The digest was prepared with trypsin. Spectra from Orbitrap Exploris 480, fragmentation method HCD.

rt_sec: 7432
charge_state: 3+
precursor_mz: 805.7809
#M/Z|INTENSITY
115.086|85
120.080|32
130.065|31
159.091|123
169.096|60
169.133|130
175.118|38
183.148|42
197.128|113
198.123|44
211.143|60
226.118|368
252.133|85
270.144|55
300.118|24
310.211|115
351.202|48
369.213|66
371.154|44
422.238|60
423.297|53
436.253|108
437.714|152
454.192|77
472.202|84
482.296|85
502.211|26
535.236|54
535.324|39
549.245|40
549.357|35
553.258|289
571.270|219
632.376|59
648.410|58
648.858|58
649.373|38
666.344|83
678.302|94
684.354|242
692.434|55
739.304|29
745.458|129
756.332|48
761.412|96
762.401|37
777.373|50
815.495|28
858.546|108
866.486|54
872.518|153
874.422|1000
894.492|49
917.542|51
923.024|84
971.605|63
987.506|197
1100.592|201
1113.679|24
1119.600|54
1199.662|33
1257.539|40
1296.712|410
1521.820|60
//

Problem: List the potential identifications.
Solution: {"SDPATVIPLPQPVLLPVESSAER": "90%"}

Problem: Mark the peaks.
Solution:
internal-PA: 169.096
internal-PV-CO: 169.133
y1: 175.118
internal-IP-CO: 183.148
internal-PV: 197.128
internal-PQ-CO: 198.123
internal-IP: 211.143
internal-PQ: 226.118
internal-PAT-H2O: 252.133
internal-PAT: 270.144
b3: 300.118
internal-VIP: 310.211
internal-PATV: 369.213
b4: 371.154
internal-PQPV: 422.238
internal-VIPL: 423.297
internal-PLPQ: 436.253
y8^2: 437.714
b5-H2O: 454.192
b5: 472.202
internal-PATVI: 482.296
internal-PQPVL: 535.324
b6-H2O: 553.258
b6: 571.270
internal-PLPQPV: 632.376
internal-PQPVLL: 648.410
y12^2: 648.858
b7-H2O: 666.344
y6: 678.302
b7: 684.354
y14^2: 761.412
y7: 777.373
y16^2: 866.486
y8: 874.422
b9: 894.492
y17^2: 923.024
y9: 987.506
y10: 1100.592
b11: 1119.600
y11: 1199.662
y12: 1296.712
y14: 1521.820
Looks chimeric with: GPNMGADIPTSTDWVGGLNALLSK, charge 3, m/z 805.40; its peaks: b8 756.332, y8 815.495, y9 872.518, b13 1257.539